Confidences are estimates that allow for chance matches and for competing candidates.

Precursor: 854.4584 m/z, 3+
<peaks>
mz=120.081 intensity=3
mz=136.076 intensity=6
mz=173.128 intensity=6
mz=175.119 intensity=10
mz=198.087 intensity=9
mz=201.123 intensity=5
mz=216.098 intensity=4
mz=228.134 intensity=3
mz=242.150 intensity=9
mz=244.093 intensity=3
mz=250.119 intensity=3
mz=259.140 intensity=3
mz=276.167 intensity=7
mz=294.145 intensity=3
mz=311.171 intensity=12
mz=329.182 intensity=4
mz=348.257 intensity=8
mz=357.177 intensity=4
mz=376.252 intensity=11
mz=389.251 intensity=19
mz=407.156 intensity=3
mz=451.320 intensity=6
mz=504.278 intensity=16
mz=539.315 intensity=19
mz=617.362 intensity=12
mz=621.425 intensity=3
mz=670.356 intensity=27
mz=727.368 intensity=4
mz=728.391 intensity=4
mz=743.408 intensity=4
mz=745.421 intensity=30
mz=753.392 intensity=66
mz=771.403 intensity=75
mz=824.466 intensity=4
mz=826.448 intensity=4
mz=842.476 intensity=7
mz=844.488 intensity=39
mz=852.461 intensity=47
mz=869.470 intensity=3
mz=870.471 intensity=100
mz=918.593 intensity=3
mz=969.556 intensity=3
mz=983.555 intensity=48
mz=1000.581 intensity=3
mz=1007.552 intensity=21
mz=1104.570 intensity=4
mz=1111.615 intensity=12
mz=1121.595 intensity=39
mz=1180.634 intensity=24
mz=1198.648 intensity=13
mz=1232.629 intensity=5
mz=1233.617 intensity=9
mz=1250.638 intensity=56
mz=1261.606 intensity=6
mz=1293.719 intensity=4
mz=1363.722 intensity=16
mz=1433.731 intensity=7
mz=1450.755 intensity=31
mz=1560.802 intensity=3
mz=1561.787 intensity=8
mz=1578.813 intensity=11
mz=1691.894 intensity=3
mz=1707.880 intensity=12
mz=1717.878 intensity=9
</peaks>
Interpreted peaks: 175.12 (y1+); 276.17 (y2+); 389.25 (y3+); 504.28 (y4+); 617.36 (y5+); 745.42 (y6+); 844.49 (y7+); 1007.55 (y8+); 1121.60 (y9+); 1250.64 (y10+); 1363.72 (y11+); 1450.76 (y12+); 1578.81 (y13+); 1691.89 (y14+); 376.25 (b1+); 539.32 (b2+); 670.36 (b3+); 771.40 (b4+); 870.47 (b5+); 983.56 (b6+); 1111.62 (b7+); 1198.65 (b8+); 1717.88 (b12+); 259.14 (y2-NH3+); 728.39 (y6-NH3+); 1104.57 (y9-NH3+); 1232.63 (y10-H2O+); 1233.62 (y10-NH3+); 1433.73 (y12-NH3+); 1560.80 (y13-H2O+); 1561.79 (y13-NH3+); 753.39 (b4-H2O+); 852.46 (b5-H2O+); 1180.63 (b8-H2O+); 1293.72 (b9-H2O+); 348.26 (a1+); 743.41 (a4+); 842.48 (a5+); 173.13 (internal TV-CO); 198.09 (internal QS-H2O); 201.12 (internal TV); 216.10 (internal QS); 228.13 (internal VQ); 242.15 (internal LQ); 244.09 (internal EN); 311.17 (internal LQS-H2O); 329.18 (internal LQS); 357.18 (internal IEN); 407.16 (internal ENY); 136.08 (Imm-Y)
ID: [TMTpro]-AYMTVLQSIENYVQIDITR (firm)
Modifications: a TMTpro tag on the N-terminus
Precursor mass error: +0.1 ppm
Explained intensity: 94%
Protein: Nck-associated protein 1 (Nckap1, A0A8I5ZSX9)

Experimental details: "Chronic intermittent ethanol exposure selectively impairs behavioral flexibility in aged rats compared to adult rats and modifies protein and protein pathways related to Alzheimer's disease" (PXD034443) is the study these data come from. The analysed material came from Rattus norvegicus. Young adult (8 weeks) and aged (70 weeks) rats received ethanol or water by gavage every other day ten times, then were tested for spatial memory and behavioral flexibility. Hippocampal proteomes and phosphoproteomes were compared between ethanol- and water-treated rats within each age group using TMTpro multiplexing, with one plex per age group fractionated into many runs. Protease used: trypsin. MS/MS acquired on Q Exactive HF.